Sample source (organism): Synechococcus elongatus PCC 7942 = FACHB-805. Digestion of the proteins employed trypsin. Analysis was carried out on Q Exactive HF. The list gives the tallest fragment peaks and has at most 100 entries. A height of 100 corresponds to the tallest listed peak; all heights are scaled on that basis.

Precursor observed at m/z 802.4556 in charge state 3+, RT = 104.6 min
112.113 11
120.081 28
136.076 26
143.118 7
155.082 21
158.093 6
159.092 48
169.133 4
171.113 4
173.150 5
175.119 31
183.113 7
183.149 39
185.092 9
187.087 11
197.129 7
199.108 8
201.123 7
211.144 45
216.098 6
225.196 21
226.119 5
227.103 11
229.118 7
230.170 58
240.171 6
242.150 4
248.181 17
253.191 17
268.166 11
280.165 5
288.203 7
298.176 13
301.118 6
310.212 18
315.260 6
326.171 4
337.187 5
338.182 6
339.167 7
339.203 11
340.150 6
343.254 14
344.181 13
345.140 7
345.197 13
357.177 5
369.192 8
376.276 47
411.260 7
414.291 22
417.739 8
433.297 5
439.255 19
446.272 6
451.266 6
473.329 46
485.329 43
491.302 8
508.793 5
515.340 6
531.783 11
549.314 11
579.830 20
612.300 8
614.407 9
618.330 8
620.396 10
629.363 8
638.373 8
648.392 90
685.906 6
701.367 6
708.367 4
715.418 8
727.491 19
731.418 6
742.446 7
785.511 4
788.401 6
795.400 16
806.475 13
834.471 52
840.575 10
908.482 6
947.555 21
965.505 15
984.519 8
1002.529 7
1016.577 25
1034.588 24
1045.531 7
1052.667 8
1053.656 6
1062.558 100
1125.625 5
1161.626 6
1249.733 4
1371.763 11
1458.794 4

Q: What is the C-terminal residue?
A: That is arginine (R).

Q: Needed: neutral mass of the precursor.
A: From (m/z − 1.00728) × 3 we get 2404.345 Da.

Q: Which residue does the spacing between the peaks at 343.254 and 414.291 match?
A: The peaks are 71.037 apart, matching alanine (A) with residue mass 71.037.

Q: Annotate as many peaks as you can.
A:
ion	m/z
y1	175.12
y2	338.18
y3	451.27
y5	708.37
y6	795.40
y7	908.48
y8	965.51
y9	1062.56
y9(2+)	531.78
y10	1161.63
y12	1371.76
y13	1458.79
b1	343.25
b2	414.29
b3	485.33
b4	648.39
b5	834.47
b6	947.56
b7	1034.59
y1-NH3	158.09
y9-NH3	1045.53
b7-H2O	1016.58
a1	315.26
a4	620.40
a5	806.48
GI-CO internal	143.12
PG internal	155.08
VP-CO internal	169.13
GI internal	171.11
LS-H2O internal	183.11
PL-CO internal	183.15
SP internal	185.09
VP internal	197.13
LS internal	201.12
PL internal	211.14
SQ internal	216.10
PGI internal	268.17
LSP-H2O internal	280.17
LSP internal	298.18
PLV internal	310.21
SQE internal	345.14
LSPL internal	411.26
PGISQE internal	612.30
imm(Y)	136.08
imm(W)	159.09
tag ion	230.17

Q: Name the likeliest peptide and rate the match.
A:
- (tmt)-LAAYWLSPLVPGISQEIYR, probability 0.99

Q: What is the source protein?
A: Methionine--tRNA ligase (metG, Q31P47), residues 457 to 475.

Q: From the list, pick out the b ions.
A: b1, b2, b3, b4, b5, b6 and b7.

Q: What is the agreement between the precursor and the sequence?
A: The computed m/z is 802.4525; the error is therefore +3.8 ppm.